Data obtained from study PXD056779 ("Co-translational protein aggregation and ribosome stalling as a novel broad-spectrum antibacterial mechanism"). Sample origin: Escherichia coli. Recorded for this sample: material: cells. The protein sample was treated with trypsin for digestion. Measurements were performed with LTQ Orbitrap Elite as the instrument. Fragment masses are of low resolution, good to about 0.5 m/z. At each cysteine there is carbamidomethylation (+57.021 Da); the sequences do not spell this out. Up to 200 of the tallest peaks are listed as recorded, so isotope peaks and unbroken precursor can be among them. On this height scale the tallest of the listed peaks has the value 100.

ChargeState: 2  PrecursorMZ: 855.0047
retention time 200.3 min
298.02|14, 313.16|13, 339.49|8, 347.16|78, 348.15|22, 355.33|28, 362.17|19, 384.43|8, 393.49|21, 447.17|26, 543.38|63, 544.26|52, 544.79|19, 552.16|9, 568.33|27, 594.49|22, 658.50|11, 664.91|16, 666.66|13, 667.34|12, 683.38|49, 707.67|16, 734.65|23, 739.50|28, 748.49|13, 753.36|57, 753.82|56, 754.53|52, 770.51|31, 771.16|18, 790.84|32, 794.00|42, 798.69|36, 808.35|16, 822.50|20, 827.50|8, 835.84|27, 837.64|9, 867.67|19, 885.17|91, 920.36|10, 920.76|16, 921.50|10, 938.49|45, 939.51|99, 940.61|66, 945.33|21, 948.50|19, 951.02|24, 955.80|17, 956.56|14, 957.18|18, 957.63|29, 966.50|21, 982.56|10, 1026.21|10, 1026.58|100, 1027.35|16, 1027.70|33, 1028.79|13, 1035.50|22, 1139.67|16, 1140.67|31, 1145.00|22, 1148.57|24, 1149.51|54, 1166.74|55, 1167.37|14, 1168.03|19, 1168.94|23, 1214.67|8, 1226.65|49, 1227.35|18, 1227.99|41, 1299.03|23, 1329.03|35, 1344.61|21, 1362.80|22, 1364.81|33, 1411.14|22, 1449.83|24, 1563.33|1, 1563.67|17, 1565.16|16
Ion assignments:
y3	347.16
a4	384.43
y5	543.38
b6-H2O	552.16
b7	683.38
y7	753.36
b8	770.51
b9-H2O	938.49
y8	939.51
y8 isotope	940.61
y9	1026.58
b10-H2O	1035.50
y10	1139.67
b11-H2O	1148.57
b11	1166.74
y11	1226.65
b13-H2O	1344.61
b13	1362.80
b14	1449.83
Peptide call: VAQLASLSWPIPVSLK, probability 99%
Molecular formula: C81H133N19O21
Calculated monoisotopic mass: 1707.9923 Da
Explained intensity: 36%
Bonds covered: 8 of 15
Species: Escherichia coli
Residues whose order the peaks leave open: V1-A5, P10-I11, P12-V13, L15-K16